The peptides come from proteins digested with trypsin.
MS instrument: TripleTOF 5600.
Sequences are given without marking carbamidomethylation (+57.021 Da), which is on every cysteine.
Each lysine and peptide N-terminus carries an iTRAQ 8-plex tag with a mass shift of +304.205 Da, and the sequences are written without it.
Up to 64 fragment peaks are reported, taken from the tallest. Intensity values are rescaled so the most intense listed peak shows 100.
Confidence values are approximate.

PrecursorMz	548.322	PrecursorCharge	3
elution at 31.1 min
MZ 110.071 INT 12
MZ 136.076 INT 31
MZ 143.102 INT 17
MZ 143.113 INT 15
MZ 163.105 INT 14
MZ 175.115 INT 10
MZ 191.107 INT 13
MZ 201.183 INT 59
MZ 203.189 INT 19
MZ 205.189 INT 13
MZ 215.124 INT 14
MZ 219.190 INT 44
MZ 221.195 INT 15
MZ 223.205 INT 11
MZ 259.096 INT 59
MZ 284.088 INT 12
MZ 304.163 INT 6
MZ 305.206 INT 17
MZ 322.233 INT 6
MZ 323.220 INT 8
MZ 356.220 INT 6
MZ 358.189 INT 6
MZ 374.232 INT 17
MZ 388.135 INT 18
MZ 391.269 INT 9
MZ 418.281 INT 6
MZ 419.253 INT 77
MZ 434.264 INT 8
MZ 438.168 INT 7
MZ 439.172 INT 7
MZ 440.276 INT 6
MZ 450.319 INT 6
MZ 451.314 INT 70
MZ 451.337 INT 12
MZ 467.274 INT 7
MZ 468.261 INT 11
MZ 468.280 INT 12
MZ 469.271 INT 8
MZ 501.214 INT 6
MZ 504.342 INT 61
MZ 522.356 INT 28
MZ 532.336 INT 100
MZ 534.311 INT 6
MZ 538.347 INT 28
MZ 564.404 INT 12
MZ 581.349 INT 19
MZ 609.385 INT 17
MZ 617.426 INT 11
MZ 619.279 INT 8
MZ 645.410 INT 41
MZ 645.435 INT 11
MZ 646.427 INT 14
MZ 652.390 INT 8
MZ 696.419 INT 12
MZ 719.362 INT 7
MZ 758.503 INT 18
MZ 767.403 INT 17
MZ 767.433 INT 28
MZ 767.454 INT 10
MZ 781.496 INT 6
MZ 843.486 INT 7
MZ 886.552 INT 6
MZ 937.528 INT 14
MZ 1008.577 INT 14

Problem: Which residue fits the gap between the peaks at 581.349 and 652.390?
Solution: Measured gap 71.041 versus residue mass 71.037: a match to alanine (A).

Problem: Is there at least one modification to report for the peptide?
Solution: The answer is no.

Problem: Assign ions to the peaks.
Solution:
imm(Y)	136.08
a1	440.28
y1	451.31
b1	468.28
y2-18	504.34
y2	522.36
b2	581.35
y3-18	617.43
b3	652.39
b4	767.43
b6	937.53
b7	1008.58

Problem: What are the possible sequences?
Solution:
#1 YIADLGAIAK [0.99]

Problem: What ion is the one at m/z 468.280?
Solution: You are looking at b1 at m/z 468.280, which corresponds to the first residue (Y), charge 1+.